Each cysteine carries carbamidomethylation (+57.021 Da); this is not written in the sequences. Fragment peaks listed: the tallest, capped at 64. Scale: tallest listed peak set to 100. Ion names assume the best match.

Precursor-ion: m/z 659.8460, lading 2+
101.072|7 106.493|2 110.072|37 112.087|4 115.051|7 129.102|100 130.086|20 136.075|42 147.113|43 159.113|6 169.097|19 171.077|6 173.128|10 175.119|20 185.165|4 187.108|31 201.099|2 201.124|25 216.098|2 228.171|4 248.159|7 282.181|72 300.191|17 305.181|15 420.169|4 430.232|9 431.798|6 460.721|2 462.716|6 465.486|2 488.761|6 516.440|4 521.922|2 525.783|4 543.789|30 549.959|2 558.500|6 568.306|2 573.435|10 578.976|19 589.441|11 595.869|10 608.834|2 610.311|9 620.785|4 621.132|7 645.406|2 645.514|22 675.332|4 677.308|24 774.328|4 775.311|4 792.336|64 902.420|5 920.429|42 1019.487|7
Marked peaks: 147.11 y1 | 248.16 y2 | 305.18 y3 | 677.31 y6 | 792.34 y7 | 920.43 y8 | 460.72 y8²⁺ | 1019.49 y9 | 610.31 y11²⁺ | 187.11 b2 | 300.19 b3 | 129.10 y1-H2O | 130.09 y1-NH3 | 774.33 y7-H2O | 775.31 y7-NH3 | 902.42 y8-H2O | 169.10 b2-H2O | 282.18 b3-H2O | 159.11 a2 | 173.13 int. SL-CO | 201.12 int. SL | 228.17 int. VK
Potential peptides:
* VSLVKN[+0.9840]ENEGTK, 98%
Modifications: deamidation on N6
Molecular formula: C55H95N15O22
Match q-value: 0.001
Neutral mass: 1317.677 Da
Stretches of unproven order: E7-E9

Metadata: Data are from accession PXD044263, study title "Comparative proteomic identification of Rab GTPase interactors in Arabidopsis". Sample: Arabidopsis thaliana. enzyme=trypsin. The experiment used Q Exactive as its mass spectrometer.